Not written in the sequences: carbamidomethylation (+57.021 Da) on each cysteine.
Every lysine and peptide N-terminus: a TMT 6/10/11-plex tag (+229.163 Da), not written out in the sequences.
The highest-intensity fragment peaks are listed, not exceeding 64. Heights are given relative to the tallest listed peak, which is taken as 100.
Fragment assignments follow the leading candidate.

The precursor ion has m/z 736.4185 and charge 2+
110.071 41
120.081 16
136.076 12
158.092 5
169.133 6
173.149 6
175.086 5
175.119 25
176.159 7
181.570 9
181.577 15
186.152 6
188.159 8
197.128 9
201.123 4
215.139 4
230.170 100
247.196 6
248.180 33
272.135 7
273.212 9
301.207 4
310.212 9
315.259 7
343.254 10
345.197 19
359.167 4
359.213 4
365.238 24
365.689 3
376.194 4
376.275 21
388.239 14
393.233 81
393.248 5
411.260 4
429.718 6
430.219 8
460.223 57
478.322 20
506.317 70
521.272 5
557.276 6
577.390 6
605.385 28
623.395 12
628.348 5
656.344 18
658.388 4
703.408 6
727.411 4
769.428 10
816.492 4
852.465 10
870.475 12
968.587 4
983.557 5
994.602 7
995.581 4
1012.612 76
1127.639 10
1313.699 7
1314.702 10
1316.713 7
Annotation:
ion	m/z
y_1 +R	175.12
y_3 +SN	376.19
y_6 +TLL	703.41
y_7 +L	816.49
y_9 +PV	1012.61
y_10 +D	1127.64
b_1 +D	345.20
b_2 +D	460.22
b_3 +P	557.28
b_4 +V	656.34
b_5 +L	769.43
b_6 +T	870.48
b_7 +L	983.56
y_1-NH3	158.09
y_2-NH3	272.14
y_3-NH3	359.17
y_9-H2O	994.60
y_9-NH3	995.58
b_6-H2O	852.47
a_4	628.35
parent-H2O++	727.41
int(PVL)	310.21
int(PVLT)	411.26
tag ion	230.17
Sequences that fit:
  DDPVLTLLSNR (99%)
Mods: only the fixed ones
Monoisotopic mass: 1470.8245 Da
Error: -1.4 ppm
Intensity explained: 42%
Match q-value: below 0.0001
Source protein: Metal transporter CNNM1 (Cnnm1, Q0GA42)
Residues: 827-837
Species: Mus musculus

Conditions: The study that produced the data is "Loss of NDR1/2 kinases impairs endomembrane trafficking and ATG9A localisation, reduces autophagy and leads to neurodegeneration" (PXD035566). Sample from Mus musculus. Conditions of this sample: strain: C57BL/6J background; material: hippocampus; time: postnatal day 20; extract: total proteome (phospho-enrichment flow-through), high-pH reversed-phase fraction; tmt mix: 5 control and 5 Ndr1/2 double knockout hippocampi; fraction: high-pH fraction 4. Proteolytic enzyme: trypsin. Acquisition: HCD on Orbitrap Eclipse.